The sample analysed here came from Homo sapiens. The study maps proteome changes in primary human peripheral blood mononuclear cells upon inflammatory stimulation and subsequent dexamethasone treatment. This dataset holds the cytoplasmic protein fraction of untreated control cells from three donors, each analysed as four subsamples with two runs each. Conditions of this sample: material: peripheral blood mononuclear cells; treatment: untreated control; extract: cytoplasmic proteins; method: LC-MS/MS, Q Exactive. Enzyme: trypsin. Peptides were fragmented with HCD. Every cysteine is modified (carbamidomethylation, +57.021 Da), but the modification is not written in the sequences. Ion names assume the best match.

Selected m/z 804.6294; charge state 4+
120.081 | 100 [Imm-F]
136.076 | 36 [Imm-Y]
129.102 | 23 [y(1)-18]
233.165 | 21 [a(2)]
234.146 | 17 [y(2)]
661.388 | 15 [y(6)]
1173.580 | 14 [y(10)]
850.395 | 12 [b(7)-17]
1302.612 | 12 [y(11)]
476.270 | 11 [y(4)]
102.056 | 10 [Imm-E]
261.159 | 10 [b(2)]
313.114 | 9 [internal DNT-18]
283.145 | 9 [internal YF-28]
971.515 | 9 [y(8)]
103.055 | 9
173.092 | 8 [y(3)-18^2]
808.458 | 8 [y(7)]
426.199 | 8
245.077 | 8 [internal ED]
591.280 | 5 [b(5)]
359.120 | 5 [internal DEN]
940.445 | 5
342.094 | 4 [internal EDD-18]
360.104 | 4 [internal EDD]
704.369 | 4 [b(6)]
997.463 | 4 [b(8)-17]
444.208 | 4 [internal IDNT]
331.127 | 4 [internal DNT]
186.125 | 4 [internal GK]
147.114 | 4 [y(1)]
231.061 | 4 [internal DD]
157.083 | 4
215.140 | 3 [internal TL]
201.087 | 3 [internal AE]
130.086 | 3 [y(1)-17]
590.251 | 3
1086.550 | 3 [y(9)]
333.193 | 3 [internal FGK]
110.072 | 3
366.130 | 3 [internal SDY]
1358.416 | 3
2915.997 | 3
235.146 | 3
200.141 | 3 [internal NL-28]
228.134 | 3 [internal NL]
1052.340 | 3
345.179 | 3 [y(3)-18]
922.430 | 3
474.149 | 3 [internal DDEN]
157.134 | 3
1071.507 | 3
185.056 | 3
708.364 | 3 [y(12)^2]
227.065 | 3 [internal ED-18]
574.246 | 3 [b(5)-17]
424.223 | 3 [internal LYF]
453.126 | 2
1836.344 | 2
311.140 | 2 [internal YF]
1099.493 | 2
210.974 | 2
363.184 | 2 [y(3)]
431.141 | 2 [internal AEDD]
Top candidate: FIDNTLYFIAEDDENLESDYFGKLESK (near certain)
Modified residues: none; Error: +0.5 ppm; Protein: Interleukin-18 (IL18, Q14116); Position in protein: 18-44; Species: Homo sapiens; Order not shown by the fragments: F1-I2, D3-T5, Y7-N15, G22-K23